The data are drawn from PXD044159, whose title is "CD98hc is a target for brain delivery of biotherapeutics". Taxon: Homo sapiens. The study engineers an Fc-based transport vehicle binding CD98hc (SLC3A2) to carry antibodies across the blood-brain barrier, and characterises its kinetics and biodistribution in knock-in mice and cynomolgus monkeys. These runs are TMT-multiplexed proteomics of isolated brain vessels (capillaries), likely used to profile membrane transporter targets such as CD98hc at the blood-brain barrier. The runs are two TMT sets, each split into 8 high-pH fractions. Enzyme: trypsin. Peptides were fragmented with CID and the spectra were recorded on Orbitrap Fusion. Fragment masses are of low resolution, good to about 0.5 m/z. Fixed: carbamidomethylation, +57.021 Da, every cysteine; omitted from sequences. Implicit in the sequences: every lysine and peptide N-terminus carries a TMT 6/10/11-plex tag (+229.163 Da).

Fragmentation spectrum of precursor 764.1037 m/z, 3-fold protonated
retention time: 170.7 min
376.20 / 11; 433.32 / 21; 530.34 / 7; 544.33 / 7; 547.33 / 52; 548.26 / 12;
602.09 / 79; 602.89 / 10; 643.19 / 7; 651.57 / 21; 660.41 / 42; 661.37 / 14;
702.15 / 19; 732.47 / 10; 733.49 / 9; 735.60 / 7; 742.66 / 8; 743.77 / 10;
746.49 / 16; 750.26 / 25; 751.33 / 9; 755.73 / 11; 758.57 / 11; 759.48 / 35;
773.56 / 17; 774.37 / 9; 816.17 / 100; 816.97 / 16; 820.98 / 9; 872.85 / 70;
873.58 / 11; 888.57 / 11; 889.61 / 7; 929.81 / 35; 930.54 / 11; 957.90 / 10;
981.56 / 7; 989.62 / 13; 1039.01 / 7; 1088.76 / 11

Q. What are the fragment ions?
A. {"376.20": "y1 +K", "433.32": "y2 +G", "547.33": "y3 +N", "660.41": "y4 +I", "773.56": "y5 +I", "888.57": "y6 +D", "989.62": "y7 +T", "1088.76": "y8 +V", "544.33": "b8^2+", "602.09": "b9^2+ +D", "651.57": "b10^2+ +V", "702.15": "b11^2+ +T", "759.48": "b12^2+ +D", "816.17": "b13^2+ +I", "872.85": "b14^2+ +I", "929.81": "b15^2+ +N", "957.90": "b16^2+ +G", "530.34": "y3-17", "548.26": "y3 isotope", "661.37": "y4 isotope", "774.37": "y5 isotope", "889.61": "y6 isotope"}

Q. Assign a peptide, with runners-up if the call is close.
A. {"RPFGVAVMDVTDIINGK": "99%"}

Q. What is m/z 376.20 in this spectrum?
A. The ion at m/z 376.20 is y1, corresponding to the last residue (K), charge 1+.